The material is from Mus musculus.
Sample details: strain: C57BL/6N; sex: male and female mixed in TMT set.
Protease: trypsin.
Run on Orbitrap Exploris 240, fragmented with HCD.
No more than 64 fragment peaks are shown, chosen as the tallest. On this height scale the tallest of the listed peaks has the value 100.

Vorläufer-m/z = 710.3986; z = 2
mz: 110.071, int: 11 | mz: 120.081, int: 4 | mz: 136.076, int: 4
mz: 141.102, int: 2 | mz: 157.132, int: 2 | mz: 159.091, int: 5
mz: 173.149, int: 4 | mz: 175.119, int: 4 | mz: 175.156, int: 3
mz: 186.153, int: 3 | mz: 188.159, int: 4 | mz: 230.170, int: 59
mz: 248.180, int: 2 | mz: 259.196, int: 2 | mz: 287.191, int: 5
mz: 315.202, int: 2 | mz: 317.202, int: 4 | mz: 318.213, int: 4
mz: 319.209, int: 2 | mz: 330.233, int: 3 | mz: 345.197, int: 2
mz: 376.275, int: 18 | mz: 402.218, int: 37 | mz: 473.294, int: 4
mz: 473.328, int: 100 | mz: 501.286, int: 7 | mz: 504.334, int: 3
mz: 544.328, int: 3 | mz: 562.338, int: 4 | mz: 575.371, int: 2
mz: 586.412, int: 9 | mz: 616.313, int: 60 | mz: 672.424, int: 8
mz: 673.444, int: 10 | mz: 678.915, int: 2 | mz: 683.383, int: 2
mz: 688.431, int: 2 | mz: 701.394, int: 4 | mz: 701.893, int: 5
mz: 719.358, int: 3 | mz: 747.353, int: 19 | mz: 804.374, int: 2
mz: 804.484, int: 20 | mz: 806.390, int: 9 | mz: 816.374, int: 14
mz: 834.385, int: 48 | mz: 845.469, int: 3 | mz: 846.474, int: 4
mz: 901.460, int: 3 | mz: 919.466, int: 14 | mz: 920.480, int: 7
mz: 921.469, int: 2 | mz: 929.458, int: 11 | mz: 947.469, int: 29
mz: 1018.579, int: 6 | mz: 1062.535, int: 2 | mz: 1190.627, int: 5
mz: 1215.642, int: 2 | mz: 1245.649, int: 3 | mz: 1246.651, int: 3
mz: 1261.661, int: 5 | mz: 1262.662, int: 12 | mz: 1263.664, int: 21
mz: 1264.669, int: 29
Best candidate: (+229.16)-GDVDMSLPK(+229.16)
Assignment confidence: firm
Runners-up: none close
Chemical formula: C56[13C]8H108N12[15N]2O19S
Precursor mass error: -1.3 ppm
Explained intensity: 70%
Bond coverage: 8 of 8
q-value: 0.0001
Protein's organism: Mus musculus
Precursor neutral mass: 1418.783 Da
Peak identities:
230.17 → tag ion
259.20 → a1
287.19 → b1
376.28 → y1
402.22 → b2
473.29 → a3
473.33 → y2
501.29 → b3
586.41 → y3
616.31 → b4
673.44 → y4
701.39 → parent-H2O 2+
701.89 → parent-H2O 2+ M+1
719.36 → a5
747.35 → b5
804.48 → y5
806.39 → a6
816.37 → b6-H2O
834.39 → b6
929.46 → b7-H2O
947.47 → b7
1018.58 → y7